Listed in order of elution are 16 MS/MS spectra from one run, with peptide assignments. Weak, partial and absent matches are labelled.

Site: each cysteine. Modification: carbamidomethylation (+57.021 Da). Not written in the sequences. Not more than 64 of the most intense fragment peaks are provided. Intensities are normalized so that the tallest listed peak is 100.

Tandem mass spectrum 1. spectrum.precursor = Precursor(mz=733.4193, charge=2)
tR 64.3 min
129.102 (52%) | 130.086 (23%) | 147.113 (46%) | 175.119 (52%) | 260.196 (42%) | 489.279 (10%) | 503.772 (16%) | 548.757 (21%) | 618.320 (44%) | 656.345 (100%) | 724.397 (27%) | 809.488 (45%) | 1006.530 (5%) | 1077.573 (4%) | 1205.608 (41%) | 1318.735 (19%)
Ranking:
* SRAVAGNPPGVAQIK with an M+1 precursor: 90%
Theoretical neutral mass: 1463.8209 Da
Matched intensity: 69%
Backbone bonds with an ion: 5 of 14
Protein: Mannose/glucose ABC transporter, glucose-binding periplasmic protein (gtsA, Q88P38)
Measured neutral mass: 1464.824 Da (M+1 peak)
Peak labels:
147.113,y1
260.196,y2
809.488,y8
656.345,b7
1006.530,b11
503.772,b11(2+)
1077.573,b12
1318.735,b14
129.102,y1-18
130.086,y1-17
724.397,precursor-17(2+)

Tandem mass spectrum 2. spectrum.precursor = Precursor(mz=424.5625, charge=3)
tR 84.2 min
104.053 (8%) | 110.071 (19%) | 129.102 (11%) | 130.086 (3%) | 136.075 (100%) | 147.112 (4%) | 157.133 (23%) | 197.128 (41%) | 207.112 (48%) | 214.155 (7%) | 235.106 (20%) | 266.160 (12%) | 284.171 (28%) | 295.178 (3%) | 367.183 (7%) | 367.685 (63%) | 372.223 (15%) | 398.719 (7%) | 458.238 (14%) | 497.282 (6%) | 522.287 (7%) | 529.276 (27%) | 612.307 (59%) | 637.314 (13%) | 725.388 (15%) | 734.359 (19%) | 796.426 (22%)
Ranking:
* QLAYAIN(+0.98)NVHK: 95%
Theoretical neutral mass: 1270.6670 Da
Matched intensity: 67%
Backbone bonds with an ion: 6 of 10
Protein: Small ribosomal subunit protein bS6 (rpsF, Q88DE8)
Measured neutral mass: 1270.666 Da
Peak labels:
147.112,y1
284.171,y2
497.282,y4
612.307,y5
725.388,y6
796.426,y7
398.719,y7(2+)
129.102,y1-18
130.086,y1-17
266.160,y2-18
295.178,b3-18
458.238,b4-18
529.276,b5-18
214.155,a2
207.112,internal AY-28
235.106,internal AY
110.071,immonium H
136.075,immonium Y

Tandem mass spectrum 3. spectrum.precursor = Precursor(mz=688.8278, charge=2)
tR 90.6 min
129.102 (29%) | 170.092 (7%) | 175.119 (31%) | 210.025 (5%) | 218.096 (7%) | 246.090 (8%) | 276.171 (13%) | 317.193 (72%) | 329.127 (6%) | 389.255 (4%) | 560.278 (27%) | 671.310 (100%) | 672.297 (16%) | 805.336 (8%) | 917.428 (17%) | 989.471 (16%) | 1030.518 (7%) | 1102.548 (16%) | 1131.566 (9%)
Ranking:
* NMTIEQ(+0.98)QAGEVR: 45%
* NMTIEQQ(+0.98)AGEVR: 40%
* something unlisted: 15%
Positional isomers that this scan does not fully resolve.
Protein: Inosine-5'-monophosphate dehydrogenase (guaB, Q88P22)
Measured neutral mass: 1375.641 Da
Peak labels (best match):
175.119,y1
917.428,y8
1030.518,y9
1131.566,y10
246.090,b2
329.127,b3-18
218.096,a2

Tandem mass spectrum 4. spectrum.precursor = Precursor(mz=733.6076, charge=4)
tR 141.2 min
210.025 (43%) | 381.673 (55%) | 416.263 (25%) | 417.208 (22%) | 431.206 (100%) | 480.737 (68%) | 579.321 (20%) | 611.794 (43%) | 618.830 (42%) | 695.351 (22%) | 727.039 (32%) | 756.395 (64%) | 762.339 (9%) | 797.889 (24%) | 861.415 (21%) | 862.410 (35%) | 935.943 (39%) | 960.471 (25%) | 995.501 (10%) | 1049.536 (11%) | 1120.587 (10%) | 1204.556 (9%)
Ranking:
* LAMHGHDVVVFEACDKAGGLNEYGIAR with an M+2 precursor: 90%
Theoretical neutral mass: 2928.4011 Da
Matched intensity: 61%
Backbone bonds with an ion: 10 of 26
Protein: dihydrouracil dehydrogenase (NAD(+)) (pydX, Q88FQ1)
Measured neutral mass: 2930.401 Da (M+2 peak)
Peak labels:
416.263,y4
579.321,y5
1049.536,y10
1120.587,y11
797.889,y15(2+)
862.410,y16(2+)
935.943,y17(2+)
762.339,b7
381.673,b7(2+)
861.415,b8
431.206,b8(2+)
960.471,b9
480.737,b9(2+)

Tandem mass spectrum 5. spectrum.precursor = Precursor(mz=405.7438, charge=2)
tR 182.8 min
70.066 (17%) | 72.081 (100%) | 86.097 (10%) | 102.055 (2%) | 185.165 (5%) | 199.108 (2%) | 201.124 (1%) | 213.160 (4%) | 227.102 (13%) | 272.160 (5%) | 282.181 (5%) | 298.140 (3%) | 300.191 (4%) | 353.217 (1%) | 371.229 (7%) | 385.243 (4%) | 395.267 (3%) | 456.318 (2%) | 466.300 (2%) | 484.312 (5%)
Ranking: no reliable match
Measured neutral mass: 809.473 Da

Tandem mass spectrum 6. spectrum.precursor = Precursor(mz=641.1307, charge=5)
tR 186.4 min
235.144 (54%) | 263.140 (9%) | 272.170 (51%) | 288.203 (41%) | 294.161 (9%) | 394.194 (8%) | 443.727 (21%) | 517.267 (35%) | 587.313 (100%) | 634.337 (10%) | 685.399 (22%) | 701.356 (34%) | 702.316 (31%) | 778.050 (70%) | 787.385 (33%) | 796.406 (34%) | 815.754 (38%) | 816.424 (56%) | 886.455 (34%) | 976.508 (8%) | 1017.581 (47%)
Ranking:
* RHTSFSAVFVSPEIDDKVEIEINPSDLR with an M+1 precursor: 90%
Theoretical neutral mass: 3199.6150 Da
Matched intensity: 48%
Backbone bonds with an ion: 7 of 27
Protein: Peptide chain release factor 2 (prfB, A0A140FW22)
Measured neutral mass: 3200.617 Da (M+1 peak)
Peak labels:
288.203,y2
587.313,y5
294.161,y5(2+)
701.356,y6
787.385,b7
394.194,b7(2+)
886.455,b8
443.727,b8(2+)
517.267,b9(2+)
796.406,b21(3+)
634.337,y11-17(2+)

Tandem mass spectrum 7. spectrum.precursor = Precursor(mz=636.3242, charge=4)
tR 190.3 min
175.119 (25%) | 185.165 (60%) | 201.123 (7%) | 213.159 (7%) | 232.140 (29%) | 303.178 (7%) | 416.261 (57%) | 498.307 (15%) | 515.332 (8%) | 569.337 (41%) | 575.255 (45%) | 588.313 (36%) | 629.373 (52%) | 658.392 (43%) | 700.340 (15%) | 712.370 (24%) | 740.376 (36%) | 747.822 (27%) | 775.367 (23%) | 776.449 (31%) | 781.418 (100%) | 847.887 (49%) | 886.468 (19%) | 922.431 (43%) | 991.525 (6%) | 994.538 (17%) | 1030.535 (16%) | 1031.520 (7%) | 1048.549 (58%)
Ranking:
* LRLDAPDVNFSDFKFTVNNDGR with an M+2 precursor: 90%
Theoretical neutral mass: 2539.2455 Da
Matched intensity: 40%
Backbone bonds with an ion: 10 of 21
Protein: DNA polymerase III subunit alpha (dnaEA, Q88MG5)
Measured neutral mass: 2541.268 Da (M+2 peak)
Peak labels:
175.119,y1
232.140,y2
575.255,y5
775.367,y7
922.431,y8
700.340,y12(2+)
498.307,b4
569.337,b5
781.418,b7
994.538,b9
1031.520,b18-18(2+)

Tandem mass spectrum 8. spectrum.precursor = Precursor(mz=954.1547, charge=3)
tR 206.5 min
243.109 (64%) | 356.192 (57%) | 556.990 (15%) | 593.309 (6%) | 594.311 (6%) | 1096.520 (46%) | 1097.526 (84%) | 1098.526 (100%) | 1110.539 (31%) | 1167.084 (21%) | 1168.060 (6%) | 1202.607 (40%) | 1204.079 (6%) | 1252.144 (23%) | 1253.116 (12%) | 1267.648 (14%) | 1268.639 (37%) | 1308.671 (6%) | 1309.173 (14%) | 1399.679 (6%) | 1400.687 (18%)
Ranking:
* NQLVALFTQQTVDSMSNVEAKEHLR with an M+2 precursor: 90%
Theoretical neutral mass: 2857.4392 Da
Matched intensity: 45%
Backbone bonds with an ion: 6 of 24
Protein: Flagellar protein FliL (PP_5209, Q88CH2)
Measured neutral mass: 2859.442 Da (M+2 peak)
Peak labels:
1400.687,y12
1110.539,y19(2+)
1167.084,y20(2+)
1202.607,y21(2+)
1252.144,y22(2+)
1308.671,y23(2+)
243.109,b2
356.192,b3
1309.173,y23(2+) M+1

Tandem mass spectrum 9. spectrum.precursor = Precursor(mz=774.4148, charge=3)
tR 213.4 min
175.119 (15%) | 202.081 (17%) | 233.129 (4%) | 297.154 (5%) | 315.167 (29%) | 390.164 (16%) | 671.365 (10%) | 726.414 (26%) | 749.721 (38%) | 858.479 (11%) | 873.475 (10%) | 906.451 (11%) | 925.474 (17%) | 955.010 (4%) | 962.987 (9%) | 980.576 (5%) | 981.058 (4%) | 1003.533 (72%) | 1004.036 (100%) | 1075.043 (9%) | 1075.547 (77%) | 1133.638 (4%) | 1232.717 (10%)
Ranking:
* NSLPYEIDGVVFKVNSLAAQR with an M+1 precursor: 90%
Theoretical neutral mass: 2319.2223 Da
Matched intensity: 58%
Backbone bonds with an ion: 8 of 20
Protein: DNA ligase (ligA, Q88F25)
Measured neutral mass: 2320.223 Da (M+1 peak)
Peak labels:
175.119,y1
858.479,y8
1133.638,y10
1232.717,y11
873.475,y16(2+)
955.010,y17(2+)
1003.533,y18(2+)
202.081,b2
315.167,b3
297.154,b3-18
390.164,internal PYE
1004.036,y18(2+) M+1

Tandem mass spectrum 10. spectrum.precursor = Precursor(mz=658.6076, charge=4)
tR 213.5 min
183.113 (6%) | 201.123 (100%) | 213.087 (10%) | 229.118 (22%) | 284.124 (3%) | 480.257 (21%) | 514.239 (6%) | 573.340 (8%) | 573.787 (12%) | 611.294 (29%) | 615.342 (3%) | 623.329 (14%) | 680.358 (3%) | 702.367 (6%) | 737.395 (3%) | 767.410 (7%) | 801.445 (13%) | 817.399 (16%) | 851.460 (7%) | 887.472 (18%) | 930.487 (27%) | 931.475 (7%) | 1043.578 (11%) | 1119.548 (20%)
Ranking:
* DLEQLRPQAWHVLILDEAQNIK with an M+2 precursor: 85%
* something unlisted: 15%
Theoretical neutral mass: 2628.4024 Da
Matched intensity: 52%
Backbone bonds with an ion: 7 of 21
Protein: Helicase SNF2/RAD54 family (PP_2146, Q88KZ3)
Measured neutral mass: 2630.401 Da (M+2 peak)
Peak labels:
573.340,y5
702.367,y6
817.399,y7
930.487,y8
1043.578,y9
229.118,b2
737.395,b12(2+)
201.123,a2

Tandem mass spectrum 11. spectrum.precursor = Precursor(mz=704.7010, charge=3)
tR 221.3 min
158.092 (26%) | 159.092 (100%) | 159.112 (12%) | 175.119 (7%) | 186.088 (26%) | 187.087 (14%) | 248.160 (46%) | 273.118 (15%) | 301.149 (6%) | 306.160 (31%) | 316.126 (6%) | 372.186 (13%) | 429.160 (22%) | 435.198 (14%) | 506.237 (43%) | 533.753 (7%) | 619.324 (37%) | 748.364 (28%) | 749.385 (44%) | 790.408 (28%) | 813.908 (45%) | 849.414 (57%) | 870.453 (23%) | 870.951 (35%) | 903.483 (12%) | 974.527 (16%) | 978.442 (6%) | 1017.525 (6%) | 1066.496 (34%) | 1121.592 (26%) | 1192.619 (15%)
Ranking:
* VSNALEYAAAFAIAAREDTK with an M+1 precursor: 99%
Theoretical neutral mass: 2110.0695 Da
Matched intensity: 42%
Backbone bonds with an ion: 10 of 19
Protein: D-alanine--D-alanine ligase A (ddlA, Q88EV6)
Measured neutral mass: 2111.081 Da (M+1 peak)
Peak labels:
248.160,y2
790.408,y7
903.483,y8
974.527,y9
1121.592,y10
1192.619,y11
749.385,y14(2+)
813.908,y15(2+)
870.453,y16(2+)
301.149,b3
372.186,b4
159.112,a2
273.118,internal SNA
870.951,y16(2+) M+1

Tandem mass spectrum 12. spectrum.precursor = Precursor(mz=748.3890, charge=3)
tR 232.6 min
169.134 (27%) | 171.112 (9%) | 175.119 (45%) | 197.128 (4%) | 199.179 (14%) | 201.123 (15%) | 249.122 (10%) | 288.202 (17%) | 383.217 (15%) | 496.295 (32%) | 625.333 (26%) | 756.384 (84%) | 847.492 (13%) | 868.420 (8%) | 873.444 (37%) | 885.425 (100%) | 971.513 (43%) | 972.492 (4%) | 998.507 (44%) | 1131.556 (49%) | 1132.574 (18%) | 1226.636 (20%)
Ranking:
* EFQGKAELLDLLEMELAHR with an M+1 precursor: 90%
* DFQAKAELLDLLEMELAHR with an M+1 precursor: 10%
The evidence is split between these peptides.
Theoretical neutral mass: 2241.1464 Da
Matched intensity: 67%
Backbone bonds with an ion: 9 of 18
Protein: tRNA 5-carboxymethoxyuridine methyltransferase (cmoM, Q88QB6)
Measured neutral mass: 2242.145 Da (M+1 peak)
Peak labels (best match):
175.119,y1
383.217,y3
496.295,y4
625.333,y5
756.384,y6
885.425,y7
998.507,y8
1226.636,y10
1131.556,b10
249.122,a2

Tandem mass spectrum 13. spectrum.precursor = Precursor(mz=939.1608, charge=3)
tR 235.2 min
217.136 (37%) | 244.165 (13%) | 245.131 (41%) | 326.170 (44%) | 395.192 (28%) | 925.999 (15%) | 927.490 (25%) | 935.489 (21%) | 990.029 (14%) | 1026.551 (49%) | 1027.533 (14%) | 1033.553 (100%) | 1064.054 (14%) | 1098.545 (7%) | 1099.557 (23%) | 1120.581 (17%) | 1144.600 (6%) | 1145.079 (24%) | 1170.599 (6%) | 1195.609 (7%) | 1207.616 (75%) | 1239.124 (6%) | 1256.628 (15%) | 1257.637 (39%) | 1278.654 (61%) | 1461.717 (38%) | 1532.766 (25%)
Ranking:
* SLQNLELEVPVESVASSPLN(+0.98)GLYEVK: 50%
* something unlisted: 50%
Measured neutral mass: 2814.461 Da
Peak labels:
1033.553,y9
1120.581,y10
1207.616,y11
1278.654,y12
927.490,b8
1026.551,b9
326.170,internal EVP

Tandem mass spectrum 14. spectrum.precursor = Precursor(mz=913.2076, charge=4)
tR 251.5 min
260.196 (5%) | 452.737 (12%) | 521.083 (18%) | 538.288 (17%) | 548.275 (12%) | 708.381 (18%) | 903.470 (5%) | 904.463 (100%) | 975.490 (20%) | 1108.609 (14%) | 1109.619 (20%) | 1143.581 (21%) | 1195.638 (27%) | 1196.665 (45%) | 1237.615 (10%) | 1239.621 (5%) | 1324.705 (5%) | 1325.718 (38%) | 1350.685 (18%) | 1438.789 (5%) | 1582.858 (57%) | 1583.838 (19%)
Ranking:
* HAAPFLALNCAALPESLAESELFGYAPGAFTGAQR with an M+2 precursor: 60%
* something unlisted: 40%
Measured neutral mass: 3648.801 Da (M+2 peak)
Peak labels:
904.463,y9
452.737,y9(2+)
975.490,y10
708.381,b7
548.275,b10(2+)
1237.615,b12
1350.685,b13

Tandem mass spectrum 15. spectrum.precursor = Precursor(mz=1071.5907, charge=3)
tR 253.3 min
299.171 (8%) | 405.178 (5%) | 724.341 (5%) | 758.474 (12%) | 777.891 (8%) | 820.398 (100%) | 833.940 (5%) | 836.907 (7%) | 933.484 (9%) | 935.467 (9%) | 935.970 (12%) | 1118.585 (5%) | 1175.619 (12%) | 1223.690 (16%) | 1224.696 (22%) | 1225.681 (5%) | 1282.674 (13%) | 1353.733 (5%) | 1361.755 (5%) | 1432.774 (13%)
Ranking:
* QAVLADVEGQVKEDAILASNTSTISINLLAK with an M+1 precursor: 25%
* QAVLAEVEGQVKDDAILASNTSTISINLLAK with an M+1 precursor: 20%
* QAVLAEVEGQVKEDAIVASNTSTISINLLAK with an M+1 precursor: 15%
* something unlisted: 40%
The evidence is split between these peptides.
Measured neutral mass: 3211.750 Da (M+1 peak)
Peak labels (best match):
758.474,y7
1361.755,y13
1432.774,y14
299.171,b3
833.940,b16(2+)

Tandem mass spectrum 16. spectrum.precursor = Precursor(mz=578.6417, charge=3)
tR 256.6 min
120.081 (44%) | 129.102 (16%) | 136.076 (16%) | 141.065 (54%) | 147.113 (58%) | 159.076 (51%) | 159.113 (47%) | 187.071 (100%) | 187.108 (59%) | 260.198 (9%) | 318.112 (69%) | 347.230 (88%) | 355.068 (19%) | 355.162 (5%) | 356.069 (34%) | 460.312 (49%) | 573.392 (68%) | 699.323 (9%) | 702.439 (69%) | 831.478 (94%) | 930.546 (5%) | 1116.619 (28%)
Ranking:
* GEMLSVADVEEILSIK with an M+1 precursor: 99%
Theoretical neutral mass: 1731.8965 Da
Matched intensity: 82%
Backbone bonds with an ion: 11 of 15
Protein: Septum site-determining protein MinD (minD, Q88M42)
Measured neutral mass: 1732.903 Da (M+1 peak)
Peak labels:
147.113,y1
260.198,y2
347.230,y3
460.312,y4
573.392,y5
702.439,y6
831.478,y7
930.546,y8
1116.619,y10
187.071,b2
318.112,b3
129.102,y1-18
159.076,a2
159.113,internal SV-28
187.108,internal SV

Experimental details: Taxon: Pseudomonas putida KT2440. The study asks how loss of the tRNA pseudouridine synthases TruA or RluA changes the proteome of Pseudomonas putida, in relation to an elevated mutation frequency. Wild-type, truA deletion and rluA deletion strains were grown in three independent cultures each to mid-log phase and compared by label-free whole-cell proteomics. The proteins were cleaved with trypsin. The instrument was LTQ Orbitrap XL.